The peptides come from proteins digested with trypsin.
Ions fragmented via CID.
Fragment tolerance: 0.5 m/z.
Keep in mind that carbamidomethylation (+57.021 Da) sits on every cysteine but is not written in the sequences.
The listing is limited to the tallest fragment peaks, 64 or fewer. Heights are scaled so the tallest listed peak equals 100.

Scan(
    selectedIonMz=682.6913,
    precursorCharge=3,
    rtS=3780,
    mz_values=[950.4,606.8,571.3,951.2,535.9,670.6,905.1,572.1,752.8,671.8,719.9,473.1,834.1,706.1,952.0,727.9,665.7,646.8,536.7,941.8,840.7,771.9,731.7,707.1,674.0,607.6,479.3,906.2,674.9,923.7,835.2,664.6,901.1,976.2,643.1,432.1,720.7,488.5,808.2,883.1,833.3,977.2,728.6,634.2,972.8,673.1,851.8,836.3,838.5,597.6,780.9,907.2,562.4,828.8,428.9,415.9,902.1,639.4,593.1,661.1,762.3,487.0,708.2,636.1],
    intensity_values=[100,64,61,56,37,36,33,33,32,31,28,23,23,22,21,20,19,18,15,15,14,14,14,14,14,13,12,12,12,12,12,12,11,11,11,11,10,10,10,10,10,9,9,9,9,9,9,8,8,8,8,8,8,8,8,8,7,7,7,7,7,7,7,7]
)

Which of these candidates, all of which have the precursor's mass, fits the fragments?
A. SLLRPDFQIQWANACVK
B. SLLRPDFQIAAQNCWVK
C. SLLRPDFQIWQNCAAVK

Answer: B
Matching the b and y ions to the spectrum gives 8 for A, 16 for B and 7 for C.

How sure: confident
Peaks accounted for:
y3+: 432.1
b8++: 479.3
y8++: 488.5
b9++: 535.9
b10++: 571.3
b11++: 606.8
b12++: 670.6
y5+: 706.1
b13++: 727.9
y6+: 834.1
y6+ isotope: 835.2
y7+: 905.1
y7+ isotope: 906.2
b16++: 950.4
y8+: 976.2